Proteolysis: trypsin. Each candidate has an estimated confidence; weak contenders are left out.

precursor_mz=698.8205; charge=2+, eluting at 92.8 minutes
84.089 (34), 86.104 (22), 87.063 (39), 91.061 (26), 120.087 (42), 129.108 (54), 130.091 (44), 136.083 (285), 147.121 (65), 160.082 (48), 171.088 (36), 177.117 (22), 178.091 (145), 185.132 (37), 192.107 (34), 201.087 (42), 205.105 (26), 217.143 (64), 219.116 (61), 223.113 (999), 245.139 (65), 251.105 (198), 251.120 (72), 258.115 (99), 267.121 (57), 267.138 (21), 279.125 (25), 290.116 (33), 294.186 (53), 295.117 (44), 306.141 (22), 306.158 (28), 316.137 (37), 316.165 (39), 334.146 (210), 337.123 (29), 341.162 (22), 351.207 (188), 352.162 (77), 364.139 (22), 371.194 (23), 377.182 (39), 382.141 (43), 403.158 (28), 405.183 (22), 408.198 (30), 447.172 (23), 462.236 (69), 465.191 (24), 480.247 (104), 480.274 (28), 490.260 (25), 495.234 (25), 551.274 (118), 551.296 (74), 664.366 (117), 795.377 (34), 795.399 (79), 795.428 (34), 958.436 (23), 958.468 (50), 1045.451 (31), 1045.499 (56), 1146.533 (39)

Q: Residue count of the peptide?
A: Number of residues: 12.

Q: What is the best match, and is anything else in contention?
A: SYTSYMLAEGFK 99%

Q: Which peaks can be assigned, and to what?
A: {"130.091": "y1-NH3", "185.132": "int. LA", "201.087": "int. AE", "223.113": "a2", "251.105": "b2", "294.186": "y2", "316.165": "int. MLA", "334.146": "b3-H2O", "351.207": "y3", "352.162": "b3", "371.194": "int. LAEG", "382.141": "int. SYM", "405.183": "int. AEGF", "408.198": "int. YML", "462.236": "y4-H2O", "480.247": "y4", "495.234": "int. SYML", "551.274": "y5", "664.366": "y6", "795.399": "y7", "958.468": "y8", "1045.499": "y9", "1146.533": "y10"}

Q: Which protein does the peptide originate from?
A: Aminopyrimidine aminohydrolase (tenA, A8KRL3, Helicobacter pylori), residues 111 to 122; number of other genes with the same peptide: 12.

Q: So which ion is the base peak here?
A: At m/z 223.113: a2, corresponding to the first 2 residues (SY), charge 1+, minus CO.